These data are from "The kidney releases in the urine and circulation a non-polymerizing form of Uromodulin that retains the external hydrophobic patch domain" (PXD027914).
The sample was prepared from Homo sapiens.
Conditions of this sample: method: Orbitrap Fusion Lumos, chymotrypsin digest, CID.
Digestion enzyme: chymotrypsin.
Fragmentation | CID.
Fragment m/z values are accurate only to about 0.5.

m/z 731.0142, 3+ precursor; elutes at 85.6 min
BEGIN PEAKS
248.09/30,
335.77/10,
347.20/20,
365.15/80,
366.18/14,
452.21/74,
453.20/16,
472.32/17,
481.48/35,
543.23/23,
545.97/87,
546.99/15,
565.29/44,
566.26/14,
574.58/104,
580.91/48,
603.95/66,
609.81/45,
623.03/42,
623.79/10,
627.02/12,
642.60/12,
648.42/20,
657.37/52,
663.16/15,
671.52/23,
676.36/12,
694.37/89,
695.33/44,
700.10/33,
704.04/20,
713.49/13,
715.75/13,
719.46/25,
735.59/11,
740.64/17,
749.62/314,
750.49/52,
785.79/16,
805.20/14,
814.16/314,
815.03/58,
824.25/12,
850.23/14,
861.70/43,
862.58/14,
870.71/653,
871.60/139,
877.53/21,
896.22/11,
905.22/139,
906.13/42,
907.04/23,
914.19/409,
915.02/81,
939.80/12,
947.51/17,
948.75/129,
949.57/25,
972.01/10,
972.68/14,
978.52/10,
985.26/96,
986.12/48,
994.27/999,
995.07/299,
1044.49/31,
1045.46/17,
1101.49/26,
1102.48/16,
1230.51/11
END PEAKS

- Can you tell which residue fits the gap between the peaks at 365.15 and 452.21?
  The spacing comes out at 87.06. That corresponds to serine (S), residue mass 87.03.

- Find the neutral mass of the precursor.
  2190.021 Da, i.e. (m/z − 1.00728) × 3.

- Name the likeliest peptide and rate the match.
  1. ERRLDYQEGPPGVEISC(+57.02)W (secure)

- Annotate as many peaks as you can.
  365.15 -> y2 | 366.18 -> y2 13C | 452.21 -> y3 | 453.20 -> y3 13C | 481.48 -> b7 2+ | 545.97 -> b8 2+ | 565.29 -> y4 | 566.26 -> y4 13C | 574.58 -> b9 2+ | 623.03 -> b10 2+ | 671.52 -> b11 2+ | 694.37 -> y5 | 695.33 -> y5 13C | 700.10 -> b12 2+ | 749.62 -> b13 2+ | 814.16 -> b14 2+ | 870.71 -> b15 2+ | 905.22 -> b16-H2O 2+ | 914.19 -> b16 2+ | 985.26 -> b17-H2O 2+ | 994.27 -> b17 2+ | 1044.49 -> y9 | 1045.46 -> y9 13C | 1101.49 -> y10 | 1102.48 -> y10 13C

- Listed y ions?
  y2, y3, y4, y5, y9 and y10.